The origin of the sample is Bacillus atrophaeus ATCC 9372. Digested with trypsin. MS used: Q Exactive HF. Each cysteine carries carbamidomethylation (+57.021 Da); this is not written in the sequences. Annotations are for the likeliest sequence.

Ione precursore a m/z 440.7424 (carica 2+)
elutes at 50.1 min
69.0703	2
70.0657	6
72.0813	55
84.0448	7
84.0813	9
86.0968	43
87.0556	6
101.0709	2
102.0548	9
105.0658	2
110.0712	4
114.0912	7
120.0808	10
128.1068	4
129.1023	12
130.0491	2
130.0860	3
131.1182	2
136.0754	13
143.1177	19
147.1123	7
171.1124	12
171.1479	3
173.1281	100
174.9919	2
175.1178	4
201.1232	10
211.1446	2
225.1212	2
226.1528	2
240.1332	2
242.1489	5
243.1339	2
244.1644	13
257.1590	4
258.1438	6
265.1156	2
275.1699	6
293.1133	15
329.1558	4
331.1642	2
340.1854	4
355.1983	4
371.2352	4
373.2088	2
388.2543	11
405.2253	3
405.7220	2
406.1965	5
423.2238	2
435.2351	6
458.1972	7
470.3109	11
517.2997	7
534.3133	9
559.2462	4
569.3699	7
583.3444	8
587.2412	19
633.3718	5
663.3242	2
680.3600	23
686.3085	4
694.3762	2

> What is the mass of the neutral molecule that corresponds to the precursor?
The m/z less the proton mass (1.00728), all multiplied by 2, is 879.470 Da.

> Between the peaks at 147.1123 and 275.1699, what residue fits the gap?
The two peaks differ by 128.0576; this matches glutamine (Q), residue mass 128.0586.

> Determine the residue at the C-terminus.
Lysine, K.

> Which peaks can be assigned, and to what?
[(147.1123, "y1+"), (275.1699, "y2+"), (388.2543, "y3+"), (517.2997, "y4+"), (680.3600, "y5+"), (201.1232, "b2+"), (129.1023, "y1-H2O+"), (130.0860, "y1-NH3+"), (257.1590, "y2-H2O+"), (258.1438, "y2-NH3+"), (173.1281, "a2+"), (225.1212, "int(EL-H2O)"), (242.1489, "int(LQ)"), (243.1339, "int(EL)"), (265.1156, "int(YE-CO)"), (293.1133, "int(YE)"), (406.1965, "int(IYE)"), (84.0448, "Imm-E-H2O"), (84.0813, "Imm-K-NH3"), (86.0968, "Imm-L/I"), (101.0709, "Imm-Q"), (102.0548, "Imm-E"), (136.0754, "Imm-Y")]

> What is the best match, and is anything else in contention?
SIYELQK (confidence 98%)

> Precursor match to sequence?
The m/z calculates to 440.7424, so the error is +0.1 ppm.

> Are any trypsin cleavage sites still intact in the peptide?
Count: 0.

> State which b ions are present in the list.
b2.